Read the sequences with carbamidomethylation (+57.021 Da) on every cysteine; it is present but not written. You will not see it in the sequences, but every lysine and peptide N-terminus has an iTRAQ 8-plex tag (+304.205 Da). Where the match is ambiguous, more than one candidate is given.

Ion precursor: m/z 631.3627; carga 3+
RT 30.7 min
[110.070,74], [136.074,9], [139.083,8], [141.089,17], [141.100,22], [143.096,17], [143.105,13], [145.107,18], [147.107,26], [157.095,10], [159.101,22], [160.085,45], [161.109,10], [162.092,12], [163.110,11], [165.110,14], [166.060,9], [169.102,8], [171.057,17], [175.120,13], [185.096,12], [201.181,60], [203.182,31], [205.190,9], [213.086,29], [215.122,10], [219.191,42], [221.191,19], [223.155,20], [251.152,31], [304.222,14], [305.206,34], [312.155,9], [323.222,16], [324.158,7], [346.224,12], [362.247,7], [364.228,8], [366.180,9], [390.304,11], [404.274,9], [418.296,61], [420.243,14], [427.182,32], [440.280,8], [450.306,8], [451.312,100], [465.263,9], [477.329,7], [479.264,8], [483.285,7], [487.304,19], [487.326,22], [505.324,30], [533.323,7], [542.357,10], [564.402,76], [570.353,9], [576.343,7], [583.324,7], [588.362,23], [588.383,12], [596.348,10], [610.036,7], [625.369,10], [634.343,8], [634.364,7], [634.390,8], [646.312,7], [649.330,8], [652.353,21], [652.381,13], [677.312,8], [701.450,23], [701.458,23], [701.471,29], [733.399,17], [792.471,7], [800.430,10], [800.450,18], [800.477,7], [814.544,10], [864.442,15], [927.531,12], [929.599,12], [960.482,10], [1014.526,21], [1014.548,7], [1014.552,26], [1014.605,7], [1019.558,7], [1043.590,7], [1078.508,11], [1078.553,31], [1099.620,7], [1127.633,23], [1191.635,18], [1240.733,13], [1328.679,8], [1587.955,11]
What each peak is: y1 +K 451.312, y2 +I 564.402, y3 +H 701.458, y4 +L 814.544, y8 1240.733, b1 +I 418.296, b2 +S 505.324, b3 +M(ox) 652.353, b5 +PD 864.442, b7 +VD 1078.553, b8 +L 1191.635, b9 +H 1328.679, b2-H2O 487.326, b3-CH4SO 588.362, b3-H2O 634.364, b5-CH4SO 800.450, a1 390.304, a2 477.329, precursor-H2O^3 625.369, int(PDV) 312.155, int(PDVD) 427.182, int(DLHI) 479.264, imm. H 110.070
Peptide: ISM(ox)PDVDLHIK
Certainty: 50%
Close rivals: ISM(ox)PDVDLHLK - 50%
The I/L forms fit the peaks equally well.

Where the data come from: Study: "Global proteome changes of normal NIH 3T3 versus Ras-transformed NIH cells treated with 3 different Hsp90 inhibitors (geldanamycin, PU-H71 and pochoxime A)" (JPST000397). Sample from Mus musculus. Conditions of this sample: material: cultured fibroblast cells; time: 24 h treatment; medium: DMEM with 10% fetal bovine serum; mixed in run: normal NIH-3T3 and Ras-transformed NIH-3T3 cells treated with vehicle (DMSO), geldanamycin, PU-H71 or pochoxime A. Proteolysis: trypsin. The measurements were made on TripleTOF 5600.